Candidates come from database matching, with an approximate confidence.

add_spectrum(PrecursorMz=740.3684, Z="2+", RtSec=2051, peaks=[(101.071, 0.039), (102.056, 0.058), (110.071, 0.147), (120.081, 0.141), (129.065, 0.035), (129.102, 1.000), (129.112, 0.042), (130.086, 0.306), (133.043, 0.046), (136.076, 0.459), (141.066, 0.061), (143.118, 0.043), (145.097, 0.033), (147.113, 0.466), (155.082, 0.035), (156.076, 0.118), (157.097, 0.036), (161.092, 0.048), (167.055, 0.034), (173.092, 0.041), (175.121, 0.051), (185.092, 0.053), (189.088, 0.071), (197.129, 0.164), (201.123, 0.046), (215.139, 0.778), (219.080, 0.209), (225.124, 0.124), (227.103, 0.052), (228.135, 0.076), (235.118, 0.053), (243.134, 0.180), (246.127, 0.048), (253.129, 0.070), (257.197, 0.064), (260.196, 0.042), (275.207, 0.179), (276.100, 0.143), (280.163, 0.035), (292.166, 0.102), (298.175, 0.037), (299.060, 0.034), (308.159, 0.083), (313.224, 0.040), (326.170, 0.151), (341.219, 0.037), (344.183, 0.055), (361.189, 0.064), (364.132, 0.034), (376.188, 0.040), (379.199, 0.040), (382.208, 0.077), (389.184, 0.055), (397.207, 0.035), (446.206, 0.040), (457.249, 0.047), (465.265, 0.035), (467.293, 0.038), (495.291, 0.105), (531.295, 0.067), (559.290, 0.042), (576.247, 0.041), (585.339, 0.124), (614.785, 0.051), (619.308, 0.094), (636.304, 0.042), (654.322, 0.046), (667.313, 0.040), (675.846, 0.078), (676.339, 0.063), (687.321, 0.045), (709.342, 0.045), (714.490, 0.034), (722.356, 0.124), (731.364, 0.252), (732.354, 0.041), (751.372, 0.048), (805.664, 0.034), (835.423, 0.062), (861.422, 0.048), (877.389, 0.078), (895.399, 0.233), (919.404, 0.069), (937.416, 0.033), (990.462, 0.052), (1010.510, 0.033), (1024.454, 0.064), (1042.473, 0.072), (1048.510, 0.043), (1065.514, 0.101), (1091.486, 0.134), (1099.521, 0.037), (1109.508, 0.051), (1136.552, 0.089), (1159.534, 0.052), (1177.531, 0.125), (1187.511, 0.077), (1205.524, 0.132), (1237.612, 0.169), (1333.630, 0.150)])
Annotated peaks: [(147.11, "y1 +K"), (275.21, "y2 +K"), (585.34, "y4 +FY"), (722.36, "y5 +D[+21.9819]"), (835.42, "y6 +L"), (1065.51, "y8 +TE"), (1136.55, "y9 +A"), (1237.61, "y10 +T"), (619.31, "y10^2"), (675.85, "y11^2 +L"), (243.13, "b2 +EL"), (344.18, "b3 +T"), (895.40, "b8"), (1042.47, "b9 +F"), (1205.52, "b10 +Y"), (1333.63, "b11 +K"), (667.31, "b11^2"), (129.10, "y1-H2O"), (130.09, "y1-NH3"), (257.20, "y2-H2O"), (1048.51, "y8-NH3"), (225.12, "b2-H2O"), (326.17, "b3-H2O"), (397.21, "b4-H2O"), (877.39, "b8-H2O"), (1024.45, "b9-H2O"), (1187.51, "b10-H2O"), (102.06, "a1"), (215.14, "a2"), (1177.53, "a10"), (731.36, "parent-H2O^2"), (145.10, "int TA-CO"), (155.08, "int TA-H2O"), (173.09, "int TA"), (292.17, "int YK"), (120.08, "imm(F)"), (136.08, "imm(Y)")]
Sequence: ELTATELDFYKK, carrying a sodium ion in place of a proton (+21.982 Da) at an undetermined site (90%)
Measured neutral mass: 1478.722 Da

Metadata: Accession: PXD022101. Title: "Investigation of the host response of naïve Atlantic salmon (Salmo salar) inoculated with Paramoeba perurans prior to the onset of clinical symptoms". The biological material was derived from Salmo salar. Proteins were subjected to digestion with trypsin. Instrument: Q Exactive (fragmentation by HCD).